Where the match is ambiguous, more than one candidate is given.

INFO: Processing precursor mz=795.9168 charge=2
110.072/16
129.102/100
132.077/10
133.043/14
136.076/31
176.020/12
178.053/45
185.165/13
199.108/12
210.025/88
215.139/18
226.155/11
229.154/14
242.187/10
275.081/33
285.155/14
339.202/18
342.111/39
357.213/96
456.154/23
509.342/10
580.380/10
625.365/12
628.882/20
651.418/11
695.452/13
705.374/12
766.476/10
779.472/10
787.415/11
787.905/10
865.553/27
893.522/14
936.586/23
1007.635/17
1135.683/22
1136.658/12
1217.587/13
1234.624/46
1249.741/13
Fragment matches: 342.111 y2 +C(cam)Y, 456.154 y3 +N, 1234.624 y11, 242.187 b2 +KL, 357.213 b3 +D, 695.452 b6 +PKI, 766.476 b7 +A, 865.553 b8 +V, 936.586 b9 +A, 1007.635 b10 +A, 1135.683 b11 +Q, 1249.741 b12 +N, 625.365 b12++, 705.374 b13++ +C(cam), 1217.587 y11-NH3, 339.202 b3-H2O, 787.415 precursor-NH3++, 226.155 internal-PK, 275.081 internal-NC(cam), 509.342 internal-PKIAV, 580.380 internal-PKIAVA, 133.043 imm C(cam), 136.076 imm Y
Candidates, best first:
#1 KLDPKIAVAAQNC(cam)Y (prob. 0.99)
Formula: C70H115N19O21S | Calculated monoisotopic mass: 1589.8236 Da | Mass error: -2.8 ppm | Bond coverage: 10 of 13 | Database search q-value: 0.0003 | Protein match: Triosephosphate isomerase (TPI1, P60174) | Taxon: Homo sapiens | Precursor neutral mass: 1589.819 Da

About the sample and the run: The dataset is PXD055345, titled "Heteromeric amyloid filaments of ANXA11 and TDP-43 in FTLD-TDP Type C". Derived from Homo sapiens. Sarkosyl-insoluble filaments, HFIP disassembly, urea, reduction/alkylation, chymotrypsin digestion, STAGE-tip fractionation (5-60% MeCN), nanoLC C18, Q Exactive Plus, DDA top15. Conditions of this sample: material: prefrontal cortex, sarkosyl-insoluble filament extract; clinical group: FTLD-TDP type C; extract: sarkosyl-insoluble, chymotrypsin digest; fraction: 3. The digest was prepared with chymotrypsin. Acquired on Q Exactive Plus with HCD.